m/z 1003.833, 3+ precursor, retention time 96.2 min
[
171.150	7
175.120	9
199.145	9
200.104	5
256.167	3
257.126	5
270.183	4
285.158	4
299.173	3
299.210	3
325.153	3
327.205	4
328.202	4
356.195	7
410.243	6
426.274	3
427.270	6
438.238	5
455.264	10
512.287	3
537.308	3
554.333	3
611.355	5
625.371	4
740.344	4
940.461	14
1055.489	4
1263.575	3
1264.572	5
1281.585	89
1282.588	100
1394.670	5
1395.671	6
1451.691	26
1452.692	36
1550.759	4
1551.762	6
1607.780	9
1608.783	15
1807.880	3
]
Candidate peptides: {"ETLLQ[Deamidated]DFRVVAQ[Deamidated]GVGIPEDSIFTMADR": 0.40, "ETLLQDFR[Deamidated]VVAQ[Deamidated]GVGIPEDSIFTMADR": 0.15, "ETLLQDFRVVAQ[Deamidated]GVGIPEDSIFTMADR as its M+1 isotope": 0.15, "ETLLQ[Deamidated]DFR[Deamidated]VVAQGVGIPEDSIFTMADR": 0.05}
What each peak is for the leading candidate:
m/z 1282.588: y(11) isotope
m/z 1281.585: y(11)
m/z 1452.692: y(13) isotope
m/z 1451.691: y(13)
m/z 1608.783: y(15) isotope
m/z 940.461: y(8)
m/z 1607.780: y(15)
m/z 175.120: y(1)
m/z 1395.671: y(12) isotope
m/z 1551.762: y(14) isotope
m/z 1394.670: y(12)
m/z 1055.489: y(9)
m/z 327.205: GVGI internal
m/z 270.183: VVA internal
m/z 740.344: y(6)
m/z 1550.759: y(14)
m/z 1263.575: y(11)-H2O

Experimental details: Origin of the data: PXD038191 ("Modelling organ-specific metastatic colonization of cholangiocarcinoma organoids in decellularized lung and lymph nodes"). Organism of origin: Homo sapiens. Recorded for this sample: material: decellularized lung tissue. Protease: trypsin. The measurements used Orbitrap Fusion Lumos as the mass spectrometer and HCD for fragmentation.